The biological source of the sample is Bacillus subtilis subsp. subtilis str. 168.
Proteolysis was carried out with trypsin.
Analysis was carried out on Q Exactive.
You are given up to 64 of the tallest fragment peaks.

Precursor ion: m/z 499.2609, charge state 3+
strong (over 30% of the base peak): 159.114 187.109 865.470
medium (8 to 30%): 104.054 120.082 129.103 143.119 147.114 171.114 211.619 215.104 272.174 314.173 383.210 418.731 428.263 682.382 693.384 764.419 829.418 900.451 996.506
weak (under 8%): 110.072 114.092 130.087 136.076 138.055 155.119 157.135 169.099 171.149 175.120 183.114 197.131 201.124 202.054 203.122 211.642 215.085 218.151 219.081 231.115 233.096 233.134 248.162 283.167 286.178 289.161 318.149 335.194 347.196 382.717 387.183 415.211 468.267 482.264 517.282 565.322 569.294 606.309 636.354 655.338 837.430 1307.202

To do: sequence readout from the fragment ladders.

Precursor m/z = 499.2609, charge = 3+, neutral mass = 1494.761 Da.

y series, reading in from the C-terminus, initial value water plus a proton (19.018):
y1 175.120: +156.102 = R
y2 272.174: +97.054 = P
y? 428.263: +156.089 = a gap, perhaps R, or G + V
y? 565.322: +137.059 = H
y? 636.354: +71.032 = A
y? 693.384: +57.030 = G
y? 764.419: +71.035 = A
y? 865.470: +101.051 = T
y? 996.506: +131.036 = M
End of the y ladder to MH+: 499.26 = a gap that this step does not resolve

b ladder (N-terminus first), start = proton (1.007):
b2 187.109: +186.102 = a gap, perhaps S + V
b3 286.178: +99.069 = V

From b 286.178, y 996.506 and the neutral mass: 214.09 = a gap, perhaps D + V

These singly charged ions give only part of the sequence: (186.102 Da)V(214.09 Da)MTAGAH(156.089 Da)PR.

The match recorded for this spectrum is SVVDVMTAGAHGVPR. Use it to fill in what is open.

SV accounts for the 186.102 gap (calc. 186.100).
DV accounts for the 214.09 gap (calc. 214.095).
GV accounts for the 156.089 gap (calc. 156.090).
Peptide mass: 1494.761 Da (calculated).

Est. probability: 0.99
Peak labels: y1 = 175.120, y2 = 272.174, y4 = 428.263, y5 = 565.322, y5++ = 283.167, y6 = 636.354, y7 = 693.384, y7++ = 347.196, y8 = 764.419, y8++ = 382.717, y9 = 865.470, y10 = 996.506, y13++ = 655.338, b2 = 187.109, b3 = 286.178, b2-H2O = 169.099, b5-H2O = 482.264, a2 = 159.114, internal-VP = 197.131, internal-MT-H2O = 215.085, internal-VD = 215.104, internal-MT = 233.096, internal-VVD = 314.173, M immonium = 104.054, H immonium = 110.072